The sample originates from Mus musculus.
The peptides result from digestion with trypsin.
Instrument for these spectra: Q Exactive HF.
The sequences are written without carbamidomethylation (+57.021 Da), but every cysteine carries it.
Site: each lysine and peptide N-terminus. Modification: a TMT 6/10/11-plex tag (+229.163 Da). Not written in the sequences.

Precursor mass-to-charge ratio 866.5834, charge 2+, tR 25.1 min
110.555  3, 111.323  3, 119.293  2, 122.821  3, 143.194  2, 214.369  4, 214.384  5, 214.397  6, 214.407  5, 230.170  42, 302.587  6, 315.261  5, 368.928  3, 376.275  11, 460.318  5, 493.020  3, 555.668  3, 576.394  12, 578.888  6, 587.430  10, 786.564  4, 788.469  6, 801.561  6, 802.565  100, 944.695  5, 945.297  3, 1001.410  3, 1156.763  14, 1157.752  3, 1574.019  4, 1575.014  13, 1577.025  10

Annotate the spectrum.
mz,ion
376.275,y1
576.394,y3
788.469,y5
587.430,b1
944.695,b2
1156.763,b4
578.888,b4^2
230.170,whole tag

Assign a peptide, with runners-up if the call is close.
KKPDSIK
Confidence: highly likely, 85%
Not ruled out: none of these (less likely, 15%)

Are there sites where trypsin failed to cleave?
The missed-cleavage count is 1, with no cut after K1.

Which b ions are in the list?
b1, b2 and b4.